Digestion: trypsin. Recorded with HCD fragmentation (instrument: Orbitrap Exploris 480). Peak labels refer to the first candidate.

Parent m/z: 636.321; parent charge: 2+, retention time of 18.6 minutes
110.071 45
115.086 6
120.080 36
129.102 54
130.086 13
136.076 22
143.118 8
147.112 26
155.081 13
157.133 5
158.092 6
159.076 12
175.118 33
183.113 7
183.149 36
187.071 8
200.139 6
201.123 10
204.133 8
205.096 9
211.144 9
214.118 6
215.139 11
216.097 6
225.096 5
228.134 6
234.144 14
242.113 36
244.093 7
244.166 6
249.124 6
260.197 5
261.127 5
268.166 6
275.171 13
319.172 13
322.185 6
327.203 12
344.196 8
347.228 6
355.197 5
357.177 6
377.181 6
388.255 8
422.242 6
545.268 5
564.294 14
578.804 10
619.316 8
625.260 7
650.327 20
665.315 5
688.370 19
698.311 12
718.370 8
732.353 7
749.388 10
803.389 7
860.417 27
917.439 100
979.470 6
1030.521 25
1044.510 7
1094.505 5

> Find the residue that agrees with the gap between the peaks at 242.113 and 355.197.
Measured gap 113.084 versus residue mass 113.084: a match to leucine or isoleucine (L/I).

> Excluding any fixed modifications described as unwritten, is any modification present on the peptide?
None.

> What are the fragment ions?
- y1-NH3, 158.09
- y1, 175.12
- a3, 214.12
- internal LGG, 228.13
- b3, 242.11
- internal GPL, 268.17
- y3, 319.17
- a4, 327.20
- b4, 355.20
- y11²⁺, 564.29
- y6, 688.37
- y7, 803.39
- y8, 860.42
- y9, 917.44
- y10, 1030.52

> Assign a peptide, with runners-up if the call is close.
SGPLGGDQQIGSR - very high, 99%

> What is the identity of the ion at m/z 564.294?
m/z 564.294, ion y11²⁺, the last 11 residues (PLGGDQQIGSR), charge 2+.

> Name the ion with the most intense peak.
The peak at m/z 917.439 is y9: the last 9 residues (GGDQQIGSR), charge 1+.